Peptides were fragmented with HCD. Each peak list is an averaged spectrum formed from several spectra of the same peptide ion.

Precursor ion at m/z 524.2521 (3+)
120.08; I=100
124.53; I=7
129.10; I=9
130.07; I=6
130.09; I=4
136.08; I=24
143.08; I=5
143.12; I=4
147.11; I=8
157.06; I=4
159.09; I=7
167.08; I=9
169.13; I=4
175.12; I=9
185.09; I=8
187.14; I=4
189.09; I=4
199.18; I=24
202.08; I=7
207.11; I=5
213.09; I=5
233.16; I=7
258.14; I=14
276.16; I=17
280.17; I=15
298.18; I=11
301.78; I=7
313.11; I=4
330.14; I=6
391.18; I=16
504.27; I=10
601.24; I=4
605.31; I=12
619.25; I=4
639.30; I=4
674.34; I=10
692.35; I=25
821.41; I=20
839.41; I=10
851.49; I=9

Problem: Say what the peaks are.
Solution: 120.08 Imm-F | 692.35 y6 | 821.41 y7-H2O | 276.16 y2 | 391.18 y3 | 258.14 y2-H2O | 605.31 y5 | 674.34 y6-H2O | 839.41 y7 | 504.27 y4 | 129.10 y1-H2O | 147.11 y1 | 202.08 b2 | 330.14 b3 | 130.09 y1-NH3 | 619.25 b6 | 313.11 b3-NH3 | 189.09 int(ST) | 601.24 b6-H2O

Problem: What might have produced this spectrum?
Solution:
1. SNQMTGLFSTIDEK | confident, 99%

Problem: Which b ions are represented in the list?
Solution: b2, b3 and b6.

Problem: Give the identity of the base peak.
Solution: The identity of the m/z 120.08 peak is Imm-F: the immonium ion of phenylalanine.

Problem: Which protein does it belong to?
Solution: Inhibitor of vertebrate lysozyme (ivy, P0AD59), residues 103 to 116.

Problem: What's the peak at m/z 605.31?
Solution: The peak at m/z 605.31 is the ion y5, which here means the last 5 residues (TIDEK), charge 1+.